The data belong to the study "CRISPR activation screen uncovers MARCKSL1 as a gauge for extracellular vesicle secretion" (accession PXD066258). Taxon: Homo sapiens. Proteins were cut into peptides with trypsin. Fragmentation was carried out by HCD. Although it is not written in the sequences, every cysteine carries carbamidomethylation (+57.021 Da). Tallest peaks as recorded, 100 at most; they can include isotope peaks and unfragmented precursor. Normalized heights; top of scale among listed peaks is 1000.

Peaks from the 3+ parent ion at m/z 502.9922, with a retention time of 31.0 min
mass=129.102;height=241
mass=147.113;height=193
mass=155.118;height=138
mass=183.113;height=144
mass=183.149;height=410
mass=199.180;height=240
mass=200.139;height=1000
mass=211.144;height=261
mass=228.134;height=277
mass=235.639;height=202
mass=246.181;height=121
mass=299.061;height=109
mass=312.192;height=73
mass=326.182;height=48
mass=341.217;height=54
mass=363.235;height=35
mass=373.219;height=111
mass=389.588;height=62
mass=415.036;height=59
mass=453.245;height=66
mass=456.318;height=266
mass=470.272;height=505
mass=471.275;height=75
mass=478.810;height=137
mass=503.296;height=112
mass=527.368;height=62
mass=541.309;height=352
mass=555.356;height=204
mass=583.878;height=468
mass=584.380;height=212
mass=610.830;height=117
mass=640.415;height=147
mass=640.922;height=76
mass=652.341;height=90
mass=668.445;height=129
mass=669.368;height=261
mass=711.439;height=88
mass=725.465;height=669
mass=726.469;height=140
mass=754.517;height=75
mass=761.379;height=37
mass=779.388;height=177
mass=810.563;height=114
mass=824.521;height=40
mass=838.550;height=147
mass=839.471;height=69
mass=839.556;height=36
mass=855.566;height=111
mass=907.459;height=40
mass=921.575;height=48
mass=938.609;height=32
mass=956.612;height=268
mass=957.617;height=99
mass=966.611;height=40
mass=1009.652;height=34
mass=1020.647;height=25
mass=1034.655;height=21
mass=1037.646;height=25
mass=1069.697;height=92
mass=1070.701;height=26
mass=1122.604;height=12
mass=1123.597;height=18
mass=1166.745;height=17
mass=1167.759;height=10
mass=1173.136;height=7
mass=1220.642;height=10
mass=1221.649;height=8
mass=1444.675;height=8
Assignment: NILPITTAKVPIVK
Match probability: 99%
Modified residues: none
Molecular formula: C71H127N17O18
Calculated monoisotopic mass: 1505.9545 Da
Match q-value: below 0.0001
Order not shown by the fragments: N1-I2, A8-V10, P11-I12
Fragment assignments:
147.11: y1
246.18: y2
456.32: y4
754.52: y7
855.57: y8
956.61: y9
478.81: y9^2
1069.70: y10
1166.75: y11
583.88: y11^2
389.59: y11^3
640.42: y12^2
228.13: b2
341.22: b3
129.10: y1-18
938.61: y9-18
200.14: a2
312.19: PIT internal
584.38: y11^2 M+1
640.92: y12^2 M+1
957.62: y9 M+1
1070.70: y10 M+1
1167.76: y11 M+1